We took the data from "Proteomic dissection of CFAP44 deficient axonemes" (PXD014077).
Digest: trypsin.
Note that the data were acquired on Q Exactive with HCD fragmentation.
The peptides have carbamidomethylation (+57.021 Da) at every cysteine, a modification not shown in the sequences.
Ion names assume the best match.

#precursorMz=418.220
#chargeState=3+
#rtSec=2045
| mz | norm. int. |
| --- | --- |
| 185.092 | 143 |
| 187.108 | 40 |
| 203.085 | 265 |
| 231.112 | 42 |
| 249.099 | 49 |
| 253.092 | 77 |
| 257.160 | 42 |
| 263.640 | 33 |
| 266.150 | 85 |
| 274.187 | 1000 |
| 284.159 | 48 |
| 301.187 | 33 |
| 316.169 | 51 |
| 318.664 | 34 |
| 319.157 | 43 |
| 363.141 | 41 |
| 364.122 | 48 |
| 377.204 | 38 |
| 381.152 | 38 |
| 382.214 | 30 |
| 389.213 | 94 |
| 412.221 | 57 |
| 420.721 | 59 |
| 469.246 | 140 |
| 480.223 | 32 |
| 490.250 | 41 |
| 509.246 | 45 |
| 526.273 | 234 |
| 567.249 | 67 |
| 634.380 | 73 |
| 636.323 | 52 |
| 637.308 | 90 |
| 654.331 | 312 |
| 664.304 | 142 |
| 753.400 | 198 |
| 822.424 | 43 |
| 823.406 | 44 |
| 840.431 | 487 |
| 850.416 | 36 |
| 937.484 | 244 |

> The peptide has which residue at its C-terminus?
Arginine, symbol R.

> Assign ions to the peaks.
  185.09 internal-PS
  187.11 internal-SV
  203.09 b(2)
  253.09 internal-HD
  257.16 y(2)-NH3
  263.64 y(4)++
  266.15 internal-PSV-H2O
  274.19 y(2)
  284.16 internal-PSV
  316.17 b(3)
  318.66 y(5)-H2O++
  319.16 y(5)-NH3++
  377.20 y(6)++
  381.15 internal-QHD
  389.21 y(3)
  412.22 precursor-H2O+++
  420.72 y(7)++
  469.25 y(8)++
  480.22 internal-VQHD
  509.25 y(4)-NH3
  526.27 y(4)
  636.32 y(5)-H2O
  637.31 y(5)-NH3
  654.33 y(5)
  664.30 internal-PSVQHD
  753.40 y(6)
  822.42 y(7)-H2O
  823.41 y(7)-NH3
  840.43 y(7)
  937.48 y(8)

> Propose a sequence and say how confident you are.
MALPSVQHDVR
How sure: confident, 99%

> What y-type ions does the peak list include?
y2, y3, y4, y5, y6, y7 and y8.

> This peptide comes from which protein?
Paraflagellar rod protein (LMXM_07_0310, E9AL41), residues 411 to 421.